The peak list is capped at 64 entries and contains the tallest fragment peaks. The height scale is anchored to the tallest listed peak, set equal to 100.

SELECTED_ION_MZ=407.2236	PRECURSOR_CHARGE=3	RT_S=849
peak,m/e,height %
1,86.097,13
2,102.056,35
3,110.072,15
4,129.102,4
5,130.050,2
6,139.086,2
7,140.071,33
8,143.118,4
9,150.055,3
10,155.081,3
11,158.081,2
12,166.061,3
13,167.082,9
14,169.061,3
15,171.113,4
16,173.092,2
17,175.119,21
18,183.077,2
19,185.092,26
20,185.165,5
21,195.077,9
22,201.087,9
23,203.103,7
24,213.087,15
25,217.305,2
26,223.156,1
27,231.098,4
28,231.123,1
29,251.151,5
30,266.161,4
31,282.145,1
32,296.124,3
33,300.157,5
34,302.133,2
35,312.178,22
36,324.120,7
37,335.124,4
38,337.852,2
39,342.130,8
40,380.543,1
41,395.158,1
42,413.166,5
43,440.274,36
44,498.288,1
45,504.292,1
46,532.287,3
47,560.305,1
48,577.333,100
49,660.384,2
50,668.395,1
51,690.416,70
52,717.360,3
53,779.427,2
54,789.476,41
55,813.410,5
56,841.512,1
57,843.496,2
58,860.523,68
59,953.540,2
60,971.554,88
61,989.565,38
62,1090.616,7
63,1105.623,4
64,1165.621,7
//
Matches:
#1 ETEAVIHKHR 99%
Mods: none; Formula: C52H86N18O16; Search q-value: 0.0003; Species: Homo sapiens
Identified fragments: imm L/I 86.097, a1 102.056, imm H 110.072, int AV-CO 143.118, int AV 171.113, int EA-CO 173.092, y1 175.119, int EA-H2O 183.077, int EA 201.087, a2 203.103, b2-H2O 213.087, int IH-CO 223.156, b2 231.098, int IH 251.151, int HK 266.161, int EAV-H2O 282.145, int EAV 300.157, int TEA 302.133, y2 312.178, b3-H2O 342.130, b4-H2O 413.166, y3 440.274, y4-NH3 560.305, y4 577.333, y5 690.416, y7-NH3 843.496, y7 860.523, y8-H2O 971.554, y8 989.565, y9 1090.616

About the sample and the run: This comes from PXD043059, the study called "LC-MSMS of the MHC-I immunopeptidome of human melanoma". Sample from Homo sapiens. Sample details: extract: MHC class I immunoprecipitated peptides. No protease digestion was performed before the peptides were measured. The instrument used was orbitrap.